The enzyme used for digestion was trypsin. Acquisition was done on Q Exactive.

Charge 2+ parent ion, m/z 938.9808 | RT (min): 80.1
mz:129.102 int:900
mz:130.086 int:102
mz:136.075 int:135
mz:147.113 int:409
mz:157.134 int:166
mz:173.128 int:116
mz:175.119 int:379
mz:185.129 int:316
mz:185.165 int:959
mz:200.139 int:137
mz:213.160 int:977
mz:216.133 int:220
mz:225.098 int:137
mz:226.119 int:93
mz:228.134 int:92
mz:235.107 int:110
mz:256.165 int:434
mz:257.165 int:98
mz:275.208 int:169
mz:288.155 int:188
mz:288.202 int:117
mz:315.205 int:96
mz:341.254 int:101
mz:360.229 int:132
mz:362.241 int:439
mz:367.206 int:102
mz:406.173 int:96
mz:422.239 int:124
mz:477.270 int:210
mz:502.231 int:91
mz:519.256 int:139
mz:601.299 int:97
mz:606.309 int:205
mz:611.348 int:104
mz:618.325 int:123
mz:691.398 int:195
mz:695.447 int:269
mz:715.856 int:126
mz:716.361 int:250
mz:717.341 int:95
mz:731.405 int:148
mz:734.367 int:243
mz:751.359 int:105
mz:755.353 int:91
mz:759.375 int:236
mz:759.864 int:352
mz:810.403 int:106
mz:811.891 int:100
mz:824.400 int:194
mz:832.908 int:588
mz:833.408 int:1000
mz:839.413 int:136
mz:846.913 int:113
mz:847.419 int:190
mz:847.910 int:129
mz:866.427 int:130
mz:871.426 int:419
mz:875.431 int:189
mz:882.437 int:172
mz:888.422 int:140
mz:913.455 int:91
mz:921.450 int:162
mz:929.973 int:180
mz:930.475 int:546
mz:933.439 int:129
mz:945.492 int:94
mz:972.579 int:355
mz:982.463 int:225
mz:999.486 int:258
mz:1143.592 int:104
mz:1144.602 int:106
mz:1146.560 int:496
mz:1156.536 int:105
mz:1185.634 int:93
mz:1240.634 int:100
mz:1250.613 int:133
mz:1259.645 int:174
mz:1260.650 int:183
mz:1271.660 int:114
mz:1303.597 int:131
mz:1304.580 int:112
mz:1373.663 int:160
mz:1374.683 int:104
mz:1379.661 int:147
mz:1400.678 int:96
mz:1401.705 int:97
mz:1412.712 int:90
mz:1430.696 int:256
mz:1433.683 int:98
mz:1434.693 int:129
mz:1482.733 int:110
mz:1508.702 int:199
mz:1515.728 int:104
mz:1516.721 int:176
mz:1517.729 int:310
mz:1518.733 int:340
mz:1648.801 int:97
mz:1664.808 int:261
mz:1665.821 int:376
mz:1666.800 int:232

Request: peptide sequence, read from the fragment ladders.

The precursor ion at m/z 938.9808 carries charge 2+, so its neutral mass is 1875.947 Da.

y ladder (C-terminus first), start = water + proton (19.018):
y1 147.113: +128.095 = K
y2 275.208: +128.095 = K
y3 362.241: +87.033 = S
y4 477.270: +115.029 = D
y5 606.309: +129.039 = E
y6 734.367: +128.058 = Q
y7 871.426: +137.059 = H
y8 999.486: +128.060 = Q
y9 1146.560: +147.074 = F
y10 1259.645: +113.085 = L/I
y12 1430.696: +171.051 = possibly G + N (order not shown)
y13 1517.729: +87.033 = S
y14 1664.808: +147.079 = F
From the final y ion to the full peptide (MH+): 212.15 = possibly L/I + V (order not shown)

Take a proton (1.007) as the start and read the b series from the N-terminus:
b2 213.160: +212.153 = possibly L/I + V (order not shown)
b3 360.229: +147.069 = F
b 618.325: +258.096 = maybe E + E
b 731.405: +113.080 = L/I
b 1143.592: +412.187 = an unassigned stretch
b 1271.660: +128.068 = Q
b 1515.728: +244.068 = possibly D + E (order not shown)
Last b ion to MH+ minus water: 343.22 = an unassigned stretch

These singly charged ions give only part of the sequence: {212.153}FS{171.051}LFQHQEDSKK. L = Leu or Ile.

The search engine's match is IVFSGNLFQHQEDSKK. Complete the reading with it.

212.153 Da is IV, whose residues add up to 212.152.
171.051 Da is GN, whose residues add up to 171.064.
Calculated mass 1875.948 Da; observed 1875.947 Da.

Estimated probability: 99%
Annotated peaks: 129.10 (y1-H2O), 130.09 (y1-NH3), 147.11 (y1), 185.17 (a2), 200.14 (int NL-CO), 213.16 (b2), 216.13 (int SK), 228.13 (int NL), 235.11 (int FS), 275.21 (y2), 360.23 (b3), 362.24 (y3), 406.17 (int FSGN), 477.27 (y4), 601.30 (b6-NH3), 606.31 (y5), 618.33 (b6), 715.86 (y12++), 716.36 (y6-H2O), 717.34 (y6-NH3), 731.41 (b7), 734.37 (y6), 759.38 (y13++), 824.40 (y14-NH3++), 832.91 (y14++), 833.41 (y14++ isotope), 871.43 (y7), 882.44 (y15++), 929.97 (precursor-H2O++), 930.48 (precursor-NH3++), 982.46 (y8-NH3), 999.49 (y8), 1143.59 (b10), 1144.60 (b10 isotope), 1146.56 (y9), 1259.65 (y10), 1260.65 (y10 isotope), 1271.66 (b11), 1373.66 (y11), 1400.68 (b12), 1412.71 (y12-H2O), 1430.70 (y12), 1515.73 (b13), 1516.72 (b13 isotope), 1517.73 (y13), 1518.73 (y13 isotope), 1664.81 (y14), 1665.82 (y14 isotope)